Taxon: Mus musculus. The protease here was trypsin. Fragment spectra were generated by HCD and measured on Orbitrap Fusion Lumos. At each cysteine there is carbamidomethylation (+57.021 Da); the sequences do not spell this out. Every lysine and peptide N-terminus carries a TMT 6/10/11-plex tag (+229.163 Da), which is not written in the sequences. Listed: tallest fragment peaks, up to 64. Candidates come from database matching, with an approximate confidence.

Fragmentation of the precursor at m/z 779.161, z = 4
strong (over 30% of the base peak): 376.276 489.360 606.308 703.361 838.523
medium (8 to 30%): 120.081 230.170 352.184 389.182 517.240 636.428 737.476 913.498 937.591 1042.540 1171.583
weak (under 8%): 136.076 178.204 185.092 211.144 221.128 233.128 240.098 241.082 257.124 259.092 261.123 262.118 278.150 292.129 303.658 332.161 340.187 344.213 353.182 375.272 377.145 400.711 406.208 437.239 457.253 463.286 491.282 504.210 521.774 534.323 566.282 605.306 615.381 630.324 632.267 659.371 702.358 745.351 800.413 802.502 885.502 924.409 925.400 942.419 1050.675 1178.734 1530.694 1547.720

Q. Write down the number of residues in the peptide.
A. 22 amino acid residues.

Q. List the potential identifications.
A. NFDPPIEEFNDPYQQLVTTFIK (0.99)

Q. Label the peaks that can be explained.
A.
  120.081 immonium F
  136.076 immonium Y
  211.144 int. PI
  230.170 intact tag
  233.128 int. PY-28
  241.082 int. EE-18
  257.124 int. QQ
  259.092 int. EE
  261.123 int. PY
  262.118 int. FN
  292.129 int. YQ
  340.187 int. PIE
  344.213 b1
  376.276 y1
  377.145 int. FND
  389.182 int. PYQ
  437.239 int. PPIE
  463.286 a2
  489.360 y2
  491.282 b2
  504.210 int. DPYQ
  517.240 int. PYQQ
  566.282 int. PPIEE
  606.308 b3
  630.324 int. PYQQL
  636.428 y3
  703.361 b4
  737.476 y4
  800.413 b5
  838.523 y5
  885.502 a6
  913.498 b6
  937.591 y6
  1042.540 b7
  1050.675 y7
  1171.583 b8
  1178.734 y8
  1530.694 b11-17
  1547.720 b11

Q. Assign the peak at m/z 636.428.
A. The peak at m/z 636.428 is y3: the last 3 residues (FIK), charge 1+.

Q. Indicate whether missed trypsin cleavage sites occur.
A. It has none.

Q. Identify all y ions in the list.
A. y1, y2, y3, y4, y5, y6, y7 and y8.

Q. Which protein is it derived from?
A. Prenylcysteine oxidase 1 (Pcyox1, Q9CQF9), residues 328 to 349.